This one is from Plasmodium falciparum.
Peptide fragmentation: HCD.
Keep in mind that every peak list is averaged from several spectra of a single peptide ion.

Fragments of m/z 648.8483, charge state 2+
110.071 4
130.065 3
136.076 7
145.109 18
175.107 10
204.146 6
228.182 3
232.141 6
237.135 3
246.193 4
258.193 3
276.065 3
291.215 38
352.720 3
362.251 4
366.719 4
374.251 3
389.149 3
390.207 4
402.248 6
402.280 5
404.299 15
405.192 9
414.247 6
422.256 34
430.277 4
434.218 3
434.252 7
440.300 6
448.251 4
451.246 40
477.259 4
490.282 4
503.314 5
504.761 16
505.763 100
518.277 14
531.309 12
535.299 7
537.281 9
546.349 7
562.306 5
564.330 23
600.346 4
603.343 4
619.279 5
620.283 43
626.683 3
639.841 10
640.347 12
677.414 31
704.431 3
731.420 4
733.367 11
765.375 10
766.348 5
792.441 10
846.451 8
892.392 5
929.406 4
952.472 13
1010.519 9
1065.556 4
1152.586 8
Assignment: [+144.1021]-SIC[+57.0215]DLLC[+57.0215]K[+144.1021]
Match probability: 99%
Modified residues: an iTRAQ 4-plex tag on the N-terminus, carbamidomethylation on C3, carbamidomethylation on C7 and an iTRAQ 4-plex tag on K8
Chemical formula: C49[13C]6H97N13[15N]2O16S2
Monoisotopic mass: 1295.6821 Da
Matched intensity: 42%
Order not fixed by the main ion series: none
Ions assigned:
110.071 4 ?
130.065 3 ?
136.076 7 ?
145.109 18 cleaved tag
175.107 10 ?
204.146 6 a1
228.182 3 ?
232.141 6 b1
237.135 3 ?
246.193 4 ?
258.193 3 ?
276.065 3 ?
291.215 38 y1
352.720 3 ?
362.251 4 ?
366.719 4 ?
374.251 3 ?
389.149 3 internal-IC[+57.0215]D
390.207 4 ?
402.248 6 ?
402.280 5 ?
404.299 15 ?
405.192 9 ?
414.247 6 ?
422.256 34 ?
430.277 4 ?
434.218 3 y2-NH3
434.252 7 ?
440.300 6 ?
448.251 4 ?
451.246 40 y2
477.259 4 a3
490.282 4 ?
503.314 5 ?
504.761 16 ?
505.763 100 ?
518.277 14 ?
531.309 12 ?
535.299 7 ?
537.281 9 ?
546.349 7 ?
562.306 5 ?
564.330 23 y3
600.346 4 ?
603.343 4 ?
619.279 5 ?
620.283 43 b4
626.683 3 ?
639.841 10 p-H2O++
640.347 12 p-H2O++ 13C
677.414 31 y4
704.431 3 ?
731.420 4 ?
733.367 11 b5
765.375 10 ?
766.348 5 ?
792.441 10 y5
846.451 8 b6
892.392 5 ?
929.406 4 ?
952.472 13 y6
1010.519 9 ?
1065.556 4 y7
1152.586 8 ?